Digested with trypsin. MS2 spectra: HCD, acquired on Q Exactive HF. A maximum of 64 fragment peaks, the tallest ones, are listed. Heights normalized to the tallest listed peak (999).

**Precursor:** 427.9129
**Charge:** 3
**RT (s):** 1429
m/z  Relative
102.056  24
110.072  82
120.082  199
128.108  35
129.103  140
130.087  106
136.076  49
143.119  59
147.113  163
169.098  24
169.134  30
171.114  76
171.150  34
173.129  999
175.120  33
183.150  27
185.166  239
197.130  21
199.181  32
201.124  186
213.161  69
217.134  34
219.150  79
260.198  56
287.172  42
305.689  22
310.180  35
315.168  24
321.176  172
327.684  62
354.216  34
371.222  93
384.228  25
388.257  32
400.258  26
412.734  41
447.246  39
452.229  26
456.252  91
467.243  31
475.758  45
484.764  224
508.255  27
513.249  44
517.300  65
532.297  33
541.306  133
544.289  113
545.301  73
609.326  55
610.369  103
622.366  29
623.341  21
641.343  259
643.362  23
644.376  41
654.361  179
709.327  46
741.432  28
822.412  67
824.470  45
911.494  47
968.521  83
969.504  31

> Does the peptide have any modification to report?
None to report.

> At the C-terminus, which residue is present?
K, lysine.

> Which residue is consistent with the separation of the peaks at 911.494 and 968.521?
Observed difference: 57.027. Matching residue: glycine (G). Residue mass: 57.021.

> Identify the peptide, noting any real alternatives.
SLLGSGIHEQLK, very strong, 99%

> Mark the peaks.
immonium E = 102.056 | immonium H = 110.072 | y1-18 = 129.103 | y1-17 = 130.087 | internal LG-28 = 143.119 | y1 = 147.113 | internal LG = 171.114 | a2 = 173.129 | b2 = 201.124 | y2 = 260.198 | internal LGSG = 315.168 | y5^2+ = 327.684 | y6^2+ = 384.228 | y3 = 388.257 | y7^2+ = 412.734 | y8-18^2+ = 447.246 | y8^2+ = 456.252 | y9-18^2+ = 475.758 | y9^2+ = 484.764 | internal IHEQ = 508.255 | y4 = 517.300 | y10-18^2+ = 532.297 | y10^2+ = 541.306 | y5 = 654.361 | y7 = 824.470 | y8 = 911.494 | y9 = 968.521

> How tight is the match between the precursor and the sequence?
The calculated m/z is 427.9102, so the error is +6.2 ppm.

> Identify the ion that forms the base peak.
What appears at m/z 173.129 is a2, namely the first 2 residues (SL), charge 1+, minus CO.

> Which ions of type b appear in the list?
b2.

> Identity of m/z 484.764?
You are looking at y9^2+ at m/z 484.764, which corresponds to the last 9 residues (GSGIHEQLK), charge 2+.